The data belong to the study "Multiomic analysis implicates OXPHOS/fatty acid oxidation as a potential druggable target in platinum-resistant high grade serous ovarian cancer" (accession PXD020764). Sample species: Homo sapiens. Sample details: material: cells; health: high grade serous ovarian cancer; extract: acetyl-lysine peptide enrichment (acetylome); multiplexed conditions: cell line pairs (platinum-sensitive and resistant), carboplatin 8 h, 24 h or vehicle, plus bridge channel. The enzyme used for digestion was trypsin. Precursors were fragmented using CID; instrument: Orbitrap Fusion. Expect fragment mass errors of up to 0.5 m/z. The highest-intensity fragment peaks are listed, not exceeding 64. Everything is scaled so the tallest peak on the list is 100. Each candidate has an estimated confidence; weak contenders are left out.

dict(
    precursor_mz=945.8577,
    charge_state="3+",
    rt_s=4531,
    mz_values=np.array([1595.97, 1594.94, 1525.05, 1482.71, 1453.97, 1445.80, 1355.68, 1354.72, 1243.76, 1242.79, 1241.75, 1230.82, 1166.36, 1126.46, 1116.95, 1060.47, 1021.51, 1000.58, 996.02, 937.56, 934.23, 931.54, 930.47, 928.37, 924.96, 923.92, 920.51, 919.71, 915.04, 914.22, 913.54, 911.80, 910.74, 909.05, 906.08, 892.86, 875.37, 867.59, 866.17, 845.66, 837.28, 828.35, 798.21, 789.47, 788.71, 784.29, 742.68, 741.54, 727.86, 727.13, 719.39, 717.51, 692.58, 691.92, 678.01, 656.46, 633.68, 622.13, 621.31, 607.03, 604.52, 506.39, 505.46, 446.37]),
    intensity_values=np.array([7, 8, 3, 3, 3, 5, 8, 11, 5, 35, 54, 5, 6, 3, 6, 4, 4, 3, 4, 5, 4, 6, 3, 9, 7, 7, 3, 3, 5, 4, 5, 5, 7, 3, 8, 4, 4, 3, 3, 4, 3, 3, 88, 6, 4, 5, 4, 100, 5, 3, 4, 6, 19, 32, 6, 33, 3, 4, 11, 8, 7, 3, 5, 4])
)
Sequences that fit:
* (tmt)-AETQNTHSNVAVIPEK(ac)QLVEK(tmt), probability 99%
Modifications: a TMT 6/10/11-plex tag on the N-terminus, acetylation on K16 and a TMT 6/10/11-plex tag on K21 | Chemical formula: C118[13C]8H209N31[15N]2O40 | Theoretical neutral mass: 2834.5544 Da | Mass error: -1.1 ppm | Backbone bonds with an ion: 9 of 20 | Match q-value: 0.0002 | Species: Homo sapiens
What each peak is:
mz,ion
505.46,y2
604.52,y3
621.31,y8^2
656.46,b10^2
691.92,b11^2
717.51,y4
741.54,b12^2
798.21,b13^2
845.66,y5
996.02,b16^2
1166.36,b19^2
1230.82,b20^2
1241.75,y8
1242.79,y8+i
1354.72,y9
1355.68,y9+i
1453.97,y10
1525.05,y11
1594.94,b13
1595.97,b13+i